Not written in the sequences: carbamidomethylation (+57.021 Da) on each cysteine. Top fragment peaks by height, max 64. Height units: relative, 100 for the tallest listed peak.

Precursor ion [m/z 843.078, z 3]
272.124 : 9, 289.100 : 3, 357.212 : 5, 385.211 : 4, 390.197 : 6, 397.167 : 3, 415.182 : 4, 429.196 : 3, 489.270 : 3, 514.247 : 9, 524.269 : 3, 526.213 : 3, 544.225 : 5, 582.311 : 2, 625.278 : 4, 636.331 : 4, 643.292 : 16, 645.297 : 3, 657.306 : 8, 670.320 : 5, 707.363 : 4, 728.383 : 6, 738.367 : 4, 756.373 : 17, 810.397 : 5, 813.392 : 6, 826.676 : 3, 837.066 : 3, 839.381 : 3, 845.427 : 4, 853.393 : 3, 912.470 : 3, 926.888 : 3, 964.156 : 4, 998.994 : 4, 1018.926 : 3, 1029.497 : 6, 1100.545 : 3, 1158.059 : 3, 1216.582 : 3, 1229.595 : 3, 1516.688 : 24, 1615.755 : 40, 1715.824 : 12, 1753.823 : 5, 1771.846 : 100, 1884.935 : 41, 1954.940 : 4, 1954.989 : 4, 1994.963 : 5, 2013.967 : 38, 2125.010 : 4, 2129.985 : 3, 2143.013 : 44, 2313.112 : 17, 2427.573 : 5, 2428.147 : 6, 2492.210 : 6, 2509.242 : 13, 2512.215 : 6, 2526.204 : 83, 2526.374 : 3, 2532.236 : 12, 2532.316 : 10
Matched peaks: 272.124 [b3]; 357.212 [a4]; 385.211 [b4]; 390.197 [y4]; 415.182 [DGLE internal]; 429.196 [GLEE internal]; 489.270 [y5]; 514.247 [b5]; 625.278 [b6-H2O]; 636.331 [y6]; 643.292 [b6]; 670.320 [y14-NH3^2+]; 707.363 [y7]; 728.383 [a7]; 738.367 [b7-H2O]; 756.373 [b7]; 813.392 [b8]; 837.066 [prec-H2O^3+]; 912.470 [b9]; 1029.497 [y11]; 1100.545 [y12]; 1516.688 [y15]; 1615.755 [y16]; 1753.823 [y18-H2O]; 1771.846 [y18]; 1884.935 [y19]; 2013.967 [y20]; 2125.010 [y21-H2O]; 2143.013 [y21]; 2313.112 [y23]; 2428.147 [y24]
Suggested sequence: VDGLEEIGVVCQQAGGHAAFVDAGK (near certain, 99%)
Modified residues: only the fixed ones
Chemical formula: C108H171N31O37S
Intensity explained: 65%
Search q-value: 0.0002
Source protein: Tryptophanase (tnaA, Q8XB34)
Neutral mass: 2526.212 Da
Specificity: one end was not made by the enzyme
Order not fixed by the main ion series: C11-Q13, G15-A18, D22-K25

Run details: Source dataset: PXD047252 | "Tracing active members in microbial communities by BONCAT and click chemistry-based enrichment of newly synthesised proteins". Organisms in this study: Saccharomyces cerevisiae and Escherichia coli str. K-12 substr. W3110. Recorded for this sample: extract: newly synthesised protein eluate (amino acid-blocked streptavidin beads). Proteolysis was carried out with trypsin. These spectra were measured on Bruker Daltonics timsTOF series.